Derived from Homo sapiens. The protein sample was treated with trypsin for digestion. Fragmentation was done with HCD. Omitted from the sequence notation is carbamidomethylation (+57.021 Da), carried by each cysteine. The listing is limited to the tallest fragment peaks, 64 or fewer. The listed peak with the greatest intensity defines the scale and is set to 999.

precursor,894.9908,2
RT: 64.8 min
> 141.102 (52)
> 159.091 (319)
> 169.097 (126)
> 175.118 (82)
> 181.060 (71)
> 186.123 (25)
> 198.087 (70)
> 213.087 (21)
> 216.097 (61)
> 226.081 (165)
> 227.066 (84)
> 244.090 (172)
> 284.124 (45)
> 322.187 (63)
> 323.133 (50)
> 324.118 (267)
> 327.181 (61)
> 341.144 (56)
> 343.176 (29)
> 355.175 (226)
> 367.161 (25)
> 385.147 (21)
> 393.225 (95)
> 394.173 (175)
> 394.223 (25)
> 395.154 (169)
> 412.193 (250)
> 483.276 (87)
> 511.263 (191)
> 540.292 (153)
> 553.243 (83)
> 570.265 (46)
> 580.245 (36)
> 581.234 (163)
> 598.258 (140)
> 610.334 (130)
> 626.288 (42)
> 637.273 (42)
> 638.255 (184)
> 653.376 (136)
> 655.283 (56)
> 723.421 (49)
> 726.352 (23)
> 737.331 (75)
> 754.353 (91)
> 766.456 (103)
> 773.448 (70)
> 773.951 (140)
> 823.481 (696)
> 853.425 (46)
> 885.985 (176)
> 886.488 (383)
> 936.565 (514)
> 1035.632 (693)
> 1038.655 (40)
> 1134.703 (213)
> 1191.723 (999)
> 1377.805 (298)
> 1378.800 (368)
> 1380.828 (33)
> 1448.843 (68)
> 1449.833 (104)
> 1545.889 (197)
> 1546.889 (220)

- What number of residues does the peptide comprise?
  16 residues long.

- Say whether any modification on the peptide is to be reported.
  No.

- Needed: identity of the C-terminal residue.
  That is arginine (R).

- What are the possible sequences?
  QDPAWGVVLGLLFAFR
ID confidence: almost certain, 99%
Lower-ranked matches: none

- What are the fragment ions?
  internal PA-CO (141.10), W immonium (159.09), internal PA (169.10), y1 (175.12), internal DP (213.09), a2 (216.10), b2-H2O (226.08), b2-NH3 (227.07), b2 (244.09), internal DPA (284.12), y2 (322.19), b3-H2O (323.13), b3-NH3 (324.12), b3 (341.14), internal WGV (343.18), internal PAW (355.18), y3 (393.23), b4-H2O (394.17), b4-NH3 (395.15), internal PAWGV (511.26), y4 (540.29), a5 (570.27), b5-H2O (580.25), b5-NH3 (581.23), b5 (598.26), internal PAWGVV (610.33), b6-H2O (637.27), b6-NH3 (638.26), y5 (653.38), b6 (655.28), a7 (726.35), b7-NH3 (737.33), b7 (754.35), y6 (766.46), y14^2 (773.45), y7 (823.48), b8 (853.43), p-H2O^2 (885.99), p-NH3^2 (886.49), y8 (936.57), y9 (1035.63), y10 (1134.70), y11 (1191.72), y12 (1377.81), y12 isotope (1378.80), y13 (1448.84), y14 (1545.89), y14 isotope (1546.89)

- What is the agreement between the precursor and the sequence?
  Theoretical m/z = 894.9934, thus error = -2.9 ppm.

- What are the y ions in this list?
  y1, y2, y3, y4, y5, y6, y7, y8, y9, y10, y11, y12, y13 and y14.